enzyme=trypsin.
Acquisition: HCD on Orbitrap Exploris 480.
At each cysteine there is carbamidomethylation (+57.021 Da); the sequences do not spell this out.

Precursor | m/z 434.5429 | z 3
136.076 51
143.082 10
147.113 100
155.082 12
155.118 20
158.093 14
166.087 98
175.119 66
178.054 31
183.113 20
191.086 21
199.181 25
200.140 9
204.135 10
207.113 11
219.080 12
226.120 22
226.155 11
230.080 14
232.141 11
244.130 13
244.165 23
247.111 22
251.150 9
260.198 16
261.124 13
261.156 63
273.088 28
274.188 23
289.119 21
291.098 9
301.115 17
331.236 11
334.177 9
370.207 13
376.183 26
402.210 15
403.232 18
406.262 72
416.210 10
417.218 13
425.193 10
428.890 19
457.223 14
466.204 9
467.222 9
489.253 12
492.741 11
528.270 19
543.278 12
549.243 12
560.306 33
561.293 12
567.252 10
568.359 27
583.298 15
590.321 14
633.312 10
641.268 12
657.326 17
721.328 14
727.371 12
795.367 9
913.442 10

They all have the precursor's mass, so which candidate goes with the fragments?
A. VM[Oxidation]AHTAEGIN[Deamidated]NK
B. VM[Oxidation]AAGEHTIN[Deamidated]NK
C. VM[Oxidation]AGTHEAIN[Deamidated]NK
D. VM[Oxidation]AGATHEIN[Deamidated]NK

B
Matched b and y ions by option: 6 for A, 9 for B, 7 for C and 6 for D.

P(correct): 0.95
Close rivals: VM[Oxidation]AAGEHTINN[Deamidated]K (prob. 0.05)
Labelled peaks (top candidate):
147.11,y1
183.11,b2-CH4SO
244.13,y2-NH3
247.11,b2
261.16,y2
376.18,y3
457.22,y8++
467.22,HTIN[Deamidated] internal
492.74,y9++
590.32,y5
727.37,y6
913.44,y8